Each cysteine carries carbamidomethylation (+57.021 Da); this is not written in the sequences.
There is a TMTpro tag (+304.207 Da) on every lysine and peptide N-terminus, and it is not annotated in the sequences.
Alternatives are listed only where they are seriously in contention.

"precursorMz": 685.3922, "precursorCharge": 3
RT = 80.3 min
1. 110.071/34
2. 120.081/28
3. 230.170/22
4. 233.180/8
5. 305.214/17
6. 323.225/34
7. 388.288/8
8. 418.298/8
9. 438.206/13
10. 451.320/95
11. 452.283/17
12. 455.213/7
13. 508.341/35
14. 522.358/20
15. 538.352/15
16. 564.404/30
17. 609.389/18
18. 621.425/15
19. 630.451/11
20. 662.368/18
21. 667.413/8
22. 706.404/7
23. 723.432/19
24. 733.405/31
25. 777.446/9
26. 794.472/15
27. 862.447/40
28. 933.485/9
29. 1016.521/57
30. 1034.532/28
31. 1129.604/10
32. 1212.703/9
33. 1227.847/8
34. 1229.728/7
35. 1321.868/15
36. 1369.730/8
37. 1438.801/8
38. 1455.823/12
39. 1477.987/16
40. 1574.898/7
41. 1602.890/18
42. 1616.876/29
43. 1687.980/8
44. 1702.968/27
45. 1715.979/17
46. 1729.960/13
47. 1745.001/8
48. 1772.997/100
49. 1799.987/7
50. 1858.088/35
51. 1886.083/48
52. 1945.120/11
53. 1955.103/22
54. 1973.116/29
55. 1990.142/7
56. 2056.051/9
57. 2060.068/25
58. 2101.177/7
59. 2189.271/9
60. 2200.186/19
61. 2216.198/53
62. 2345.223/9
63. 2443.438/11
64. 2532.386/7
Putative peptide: LEDAEATLLANSAK 99%
Modifications: only the fixed ones
Calculated monoisotopic mass: 2053.1552 Da
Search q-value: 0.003
Organism: Rattus norvegicus
Neutral mass: 2053.155 Da
Assignments: 305.214 cleaved tag; 418.298 b1; 451.320 y1; 522.358 y2; 609.389 y3; 662.368 b3; 706.404 y4-NH3; 723.432 y4; 733.405 b4; 777.446 y5-NH3; 794.472 y5; 862.447 b5; 933.485 b6; 1016.521 b7-H2O; 1034.532 b7; 1129.604 b8-H2O

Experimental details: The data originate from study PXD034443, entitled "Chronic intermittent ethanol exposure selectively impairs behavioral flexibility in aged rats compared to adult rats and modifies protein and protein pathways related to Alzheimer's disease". Organism: Rattus norvegicus. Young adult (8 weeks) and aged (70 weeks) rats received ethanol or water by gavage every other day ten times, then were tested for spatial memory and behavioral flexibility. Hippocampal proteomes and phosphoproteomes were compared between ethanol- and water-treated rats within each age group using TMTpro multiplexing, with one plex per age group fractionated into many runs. Experimental condition: material: hippocampus; time: young adult (8 weeks old at start); tmt mix: ethanol gavage and water gavage rats; fraction: 22. Protein digestion was performed with trypsin. What were the spectra measured on? Q Exactive HF.